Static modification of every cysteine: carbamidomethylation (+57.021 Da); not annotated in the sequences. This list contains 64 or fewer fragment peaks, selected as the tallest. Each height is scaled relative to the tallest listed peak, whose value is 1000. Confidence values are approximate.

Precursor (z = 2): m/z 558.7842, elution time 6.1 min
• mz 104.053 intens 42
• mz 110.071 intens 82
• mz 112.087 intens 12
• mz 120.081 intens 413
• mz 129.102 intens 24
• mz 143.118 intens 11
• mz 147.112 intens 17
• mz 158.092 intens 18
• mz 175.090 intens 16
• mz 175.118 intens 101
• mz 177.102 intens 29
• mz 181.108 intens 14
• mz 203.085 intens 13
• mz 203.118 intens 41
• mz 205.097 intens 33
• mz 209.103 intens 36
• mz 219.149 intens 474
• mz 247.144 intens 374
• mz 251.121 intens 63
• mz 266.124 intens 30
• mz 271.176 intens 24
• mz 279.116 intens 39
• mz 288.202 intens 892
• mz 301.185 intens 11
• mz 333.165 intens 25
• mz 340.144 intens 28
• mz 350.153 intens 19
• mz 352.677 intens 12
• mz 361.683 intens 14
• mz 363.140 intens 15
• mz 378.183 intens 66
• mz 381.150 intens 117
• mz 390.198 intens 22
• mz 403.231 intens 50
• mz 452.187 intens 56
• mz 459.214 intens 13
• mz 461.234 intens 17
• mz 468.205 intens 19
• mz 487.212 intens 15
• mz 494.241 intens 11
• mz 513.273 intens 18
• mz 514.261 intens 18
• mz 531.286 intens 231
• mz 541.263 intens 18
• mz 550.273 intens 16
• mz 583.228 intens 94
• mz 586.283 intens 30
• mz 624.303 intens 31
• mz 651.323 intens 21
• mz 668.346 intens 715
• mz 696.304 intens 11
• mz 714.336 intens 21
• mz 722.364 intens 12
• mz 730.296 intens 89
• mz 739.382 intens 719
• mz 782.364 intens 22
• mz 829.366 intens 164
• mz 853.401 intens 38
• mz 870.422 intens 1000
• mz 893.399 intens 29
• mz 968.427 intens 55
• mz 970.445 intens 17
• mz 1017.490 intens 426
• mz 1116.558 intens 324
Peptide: VFMAHQDLR
Probability: 0.99
Other contenders: none in contention
Monoisotopic mass: 1115.5546 Da
Cleavages seen: 8 of 8
Neutral mass: 1115.554 Da
Residues the ladder does not order: none
Peak annotations:
mz,ion
104.053,Imm-M
110.071,Imm-H
112.087,Imm-R-NH3
120.081,Imm-F
158.092,y1-NH3+
175.090,MA-CO internal
175.118,y1+
181.108,AH-CO internal
203.085,MA internal
209.103,AH internal
219.149,a2+
247.144,b2+
251.121,FM-CO internal
266.124,HQ internal
271.176,y2-NH3+
279.116,FM internal
288.202,y2+
340.144,MAH internal
350.153,FMA internal
361.683,y6-NH3++
378.183,b3+
381.150,HQD internal
403.231,y3+
452.187,AHQD internal
487.212,FMAH internal
513.273,y4-H2O+
514.261,y4-NH3+
531.286,y4+
550.273,precursor-NH3++
586.283,b5+
651.323,y5-NH3+
668.346,y5+
714.336,b6+
739.382,y6+
829.366,b7+
853.401,y7-NH3+
870.422,y7+
1017.490,y8+
1116.558,precursor+

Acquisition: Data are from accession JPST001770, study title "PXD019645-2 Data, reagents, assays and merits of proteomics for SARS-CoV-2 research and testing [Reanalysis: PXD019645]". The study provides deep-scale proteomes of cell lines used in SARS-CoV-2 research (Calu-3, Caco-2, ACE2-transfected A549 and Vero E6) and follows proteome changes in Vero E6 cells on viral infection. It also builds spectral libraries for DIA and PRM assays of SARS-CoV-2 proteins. The protease used was trypsin. Mass spectrometer: Orbitrap Fusion Lumos.